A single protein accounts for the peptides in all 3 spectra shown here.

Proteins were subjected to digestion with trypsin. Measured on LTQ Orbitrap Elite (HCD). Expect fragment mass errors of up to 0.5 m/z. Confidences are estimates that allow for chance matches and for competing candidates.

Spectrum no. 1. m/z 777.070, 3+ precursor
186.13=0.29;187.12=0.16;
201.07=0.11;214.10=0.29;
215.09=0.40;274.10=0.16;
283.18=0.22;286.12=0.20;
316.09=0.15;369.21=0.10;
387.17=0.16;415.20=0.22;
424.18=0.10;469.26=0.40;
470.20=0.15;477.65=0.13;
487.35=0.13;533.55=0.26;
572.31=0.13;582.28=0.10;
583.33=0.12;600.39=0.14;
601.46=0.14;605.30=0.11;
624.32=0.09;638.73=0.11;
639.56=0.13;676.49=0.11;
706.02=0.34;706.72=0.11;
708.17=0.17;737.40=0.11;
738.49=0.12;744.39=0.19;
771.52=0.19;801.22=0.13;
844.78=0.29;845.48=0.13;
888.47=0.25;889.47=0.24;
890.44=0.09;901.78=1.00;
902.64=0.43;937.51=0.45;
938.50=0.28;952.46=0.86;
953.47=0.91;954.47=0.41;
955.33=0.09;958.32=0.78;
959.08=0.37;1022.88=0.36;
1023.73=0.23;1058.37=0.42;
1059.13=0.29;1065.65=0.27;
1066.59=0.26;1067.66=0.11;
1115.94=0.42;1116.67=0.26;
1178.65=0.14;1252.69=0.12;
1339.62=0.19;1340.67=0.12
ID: VDAEINSSVHVLKPGQTMTFR
Reliability: near certain
Also possible: n/a
What each peak is:
186.13=0.29 <?>;187.12=0.16 <?>;
201.07=0.11 <?>;214.10=0.29 <?>;
215.09=0.40 <b2>;274.10=0.16 <?>;
283.18=0.22 <?>;286.12=0.20 <b3>;
316.09=0.15 <?>;369.21=0.10 <?>;
387.17=0.16 <?>;415.20=0.22 <b4>;
424.18=0.10 <?>;469.26=0.40 <y8²⁺>;
470.20=0.15 <?>;477.65=0.13 <?>;
487.35=0.13 <?>;533.55=0.26 <y9²⁺>;
572.31=0.13 <?>;582.28=0.10 <?>;
583.33=0.12 <?>;600.39=0.14 <?>;
601.46=0.14 <?>;605.30=0.11 <?>;
624.32=0.09 <?>;638.73=0.11 <?>;
639.56=0.13 <y11²⁺>;676.49=0.11 <?>;
706.02=0.34 <y19³⁺>;706.72=0.11 <?>;
708.17=0.17 <y12²⁺>;737.40=0.11 <?>;
738.49=0.12 <?>;744.39=0.19 <y20³⁺>;
771.52=0.19 <?>;801.22=0.13 <y14²⁺>;
844.78=0.29 <y15²⁺>;845.48=0.13 <?>;
888.47=0.25 <b17²⁺>;889.47=0.24 <?>;
890.44=0.09 <?>;901.78=1.00 <y16²⁺>;
902.64=0.43 <?>;937.51=0.45 <y8>;
938.50=0.28 <y8+i>;952.46=0.86 <?>;
953.47=0.91 <?>;954.47=0.41 <?>;
955.33=0.09 <?>;958.32=0.78 <y17²⁺>;
959.08=0.37 <?>;1022.88=0.36 <y18²⁺>;
1023.73=0.23 <?>;1058.37=0.42 <y19²⁺>;
1059.13=0.29 <?>;1065.65=0.27 <y9>;
1066.59=0.26 <?>;1067.66=0.11 <?>;
1115.94=0.42 <y20²⁺>;1116.67=0.26 <?>;
1178.65=0.14 <y10>;1252.69=0.12 <?>;
1339.62=0.19 <?>;1340.67=0.12 <?>

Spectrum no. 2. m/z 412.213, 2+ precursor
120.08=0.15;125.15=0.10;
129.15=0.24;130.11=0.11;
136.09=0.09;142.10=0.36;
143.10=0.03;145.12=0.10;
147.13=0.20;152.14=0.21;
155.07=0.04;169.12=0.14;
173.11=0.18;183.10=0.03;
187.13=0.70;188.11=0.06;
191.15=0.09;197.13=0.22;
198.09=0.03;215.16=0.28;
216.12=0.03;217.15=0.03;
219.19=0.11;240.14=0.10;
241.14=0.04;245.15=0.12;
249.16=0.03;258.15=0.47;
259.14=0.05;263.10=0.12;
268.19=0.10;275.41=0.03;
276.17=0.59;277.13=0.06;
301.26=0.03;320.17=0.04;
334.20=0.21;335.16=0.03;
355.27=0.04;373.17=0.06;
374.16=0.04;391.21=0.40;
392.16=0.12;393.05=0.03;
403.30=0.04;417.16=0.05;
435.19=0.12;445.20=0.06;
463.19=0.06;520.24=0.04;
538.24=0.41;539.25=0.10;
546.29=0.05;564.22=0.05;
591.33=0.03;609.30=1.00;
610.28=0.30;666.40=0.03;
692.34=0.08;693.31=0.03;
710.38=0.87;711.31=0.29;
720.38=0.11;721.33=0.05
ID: LTAFDEK
Reliability: near certain
Also possible: n/a
What each peak is:
120.08=0.15 <imm(F)>;125.15=0.10 <?>;
129.15=0.24 <y1-H2O>;130.11=0.11 <?>;
136.09=0.09 <?>;142.10=0.36 <?>;
143.10=0.03 <?>;145.12=0.10 <?>;
147.13=0.20 <y1>;152.14=0.21 <?>;
155.07=0.04 <?>;169.12=0.14 <?>;
173.11=0.18 <?>;183.10=0.03 <?>;
187.13=0.70 <a2>;188.11=0.06 <?>;
191.15=0.09 <?>;197.13=0.22 <b2-H2O>;
198.09=0.03 <?>;215.16=0.28 <b2>;
216.12=0.03 <?>;217.15=0.03 <?>;
219.19=0.11 <?>;240.14=0.10 <?>;
241.14=0.04 <?>;245.15=0.12 <?>;
249.16=0.03 <?>;258.15=0.47 <a3>;
259.14=0.05 <?>;263.10=0.12 <?>;
268.19=0.10 <b3-H2O>;275.41=0.03 <?>;
276.17=0.59 <y2>;277.13=0.06 <?>;
301.26=0.03 <?>;320.17=0.04 <?>;
334.20=0.21 <?>;335.16=0.03 <?>;
355.27=0.04 <?>;373.17=0.06 <y3-H2O>;
374.16=0.04 <?>;391.21=0.40 <y3>;
392.16=0.12 <y3+i>;393.05=0.03 <?>;
403.30=0.04 <parent-H2O²⁺>;417.16=0.05 <?>;
435.19=0.12 <?>;445.20=0.06 <?>;
463.19=0.06 <?>;520.24=0.04 <?>;
538.24=0.41 <y4>;539.25=0.10 <y4+i>;
546.29=0.05 <?>;564.22=0.05 <?>;
591.33=0.03 <y5-H2O>;609.30=1.00 <y5>;
610.28=0.30 <y5+i>;666.40=0.03 <?>;
692.34=0.08 <y6-H2O>;693.31=0.03 <?>;
710.38=0.87 <y6>;711.31=0.29 <y6+i>;
720.38=0.11 <?>;721.33=0.05 <?>

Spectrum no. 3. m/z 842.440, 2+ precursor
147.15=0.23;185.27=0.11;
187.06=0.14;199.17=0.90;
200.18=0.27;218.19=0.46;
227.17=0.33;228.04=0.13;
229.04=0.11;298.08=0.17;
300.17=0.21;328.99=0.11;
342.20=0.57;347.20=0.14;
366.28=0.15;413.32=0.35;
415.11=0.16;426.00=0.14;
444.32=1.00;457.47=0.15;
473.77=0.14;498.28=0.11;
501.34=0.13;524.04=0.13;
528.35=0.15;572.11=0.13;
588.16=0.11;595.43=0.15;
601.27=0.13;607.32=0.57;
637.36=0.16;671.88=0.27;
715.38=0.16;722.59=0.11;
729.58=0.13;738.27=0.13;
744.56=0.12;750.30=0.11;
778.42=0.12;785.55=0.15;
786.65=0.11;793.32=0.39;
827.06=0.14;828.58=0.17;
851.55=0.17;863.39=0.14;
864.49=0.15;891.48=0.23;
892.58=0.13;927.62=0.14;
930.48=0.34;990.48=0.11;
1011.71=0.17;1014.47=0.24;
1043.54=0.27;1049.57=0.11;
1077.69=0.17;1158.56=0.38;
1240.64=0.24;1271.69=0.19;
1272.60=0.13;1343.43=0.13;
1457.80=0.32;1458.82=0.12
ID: LIDALDLHWYPEAK
Reliability: near certain
Also possible: n/a
What each peak is:
147.15=0.23 <y1>;185.27=0.11 <?>;
187.06=0.14 <?>;199.17=0.90 <a2>;
200.18=0.27 <?>;218.19=0.46 <y2>;
227.17=0.33 <b2>;228.04=0.13 <?>;
229.04=0.11 <?>;298.08=0.17 <?>;
300.17=0.21 <?>;328.99=0.11 <?>;
342.20=0.57 <b3>;347.20=0.14 <y3>;
366.28=0.15 <?>;413.32=0.35 <b4>;
415.11=0.16 <?>;426.00=0.14 <?>;
444.32=1.00 <y4>;457.47=0.15 <?>;
473.77=0.14 <?>;498.28=0.11 <a5>;
501.34=0.13 <?>;524.04=0.13 <?>;
528.35=0.15 <?>;572.11=0.13 <?>;
588.16=0.11 <?>;595.43=0.15 <?>;
601.27=0.13 <?>;607.32=0.57 <y5>;
637.36=0.16 <?>;671.88=0.27 <y11²⁺>;
715.38=0.16 <?>;722.59=0.11 <?>;
729.58=0.13 <y12²⁺>;738.27=0.13 <?>;
744.56=0.12 <?>;750.30=0.11 <?>;
778.42=0.12 <?>;785.55=0.15 <?>;
786.65=0.11 <?>;793.32=0.39 <y6>;
827.06=0.14 <?>;828.58=0.17 <?>;
851.55=0.17 <?>;863.39=0.14 <?>;
864.49=0.15 <?>;891.48=0.23 <b8>;
892.58=0.13 <b8+i>;927.62=0.14 <?>;
930.48=0.34 <y7>;990.48=0.11 <?>;
1011.71=0.17 <?>;1014.47=0.24 <?>;
1043.54=0.27 <y8>;1049.57=0.11 <a9>;
1077.69=0.17 <b9>;1158.56=0.38 <y9>;
1240.64=0.24 <b10>;1271.69=0.19 <y10>;
1272.60=0.13 <y10+i>;1343.43=0.13 <?>;
1457.80=0.32 <y12>;1458.82=0.12 <y12+i>

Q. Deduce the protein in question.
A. cellulase (Ccel_0429, B8I5Z5, Ruminiclostridium cellulolyticum).

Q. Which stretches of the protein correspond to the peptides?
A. LIDALDLHWYPEAK (305-318), LTAFDEK (683-689), VDAEINSSVHVLKPGQTMTFR (757-777).

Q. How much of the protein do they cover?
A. 42 of its 861 residues (5%).